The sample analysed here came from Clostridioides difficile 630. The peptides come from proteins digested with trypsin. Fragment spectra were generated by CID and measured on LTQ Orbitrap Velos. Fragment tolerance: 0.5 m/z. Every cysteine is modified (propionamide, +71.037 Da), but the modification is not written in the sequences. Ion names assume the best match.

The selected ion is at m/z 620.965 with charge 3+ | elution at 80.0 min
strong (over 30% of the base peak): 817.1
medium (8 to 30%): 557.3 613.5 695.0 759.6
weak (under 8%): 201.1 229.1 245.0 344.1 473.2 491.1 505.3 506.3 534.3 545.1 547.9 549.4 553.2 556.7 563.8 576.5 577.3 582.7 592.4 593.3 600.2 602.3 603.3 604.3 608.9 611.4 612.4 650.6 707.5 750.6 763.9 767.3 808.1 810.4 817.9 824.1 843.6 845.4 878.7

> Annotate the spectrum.
a2 201.1
b2 229.1
b3 344.1
y13+++ 545.1
y9++ 547.9
y10++ 613.5
y11++ 695.0
y12++ 759.6
y13++ 817.1

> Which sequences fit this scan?
DLDEYMNFSLKPNFK [very high, 99%]

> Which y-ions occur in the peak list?
y9, y10, y11, y12 and y13.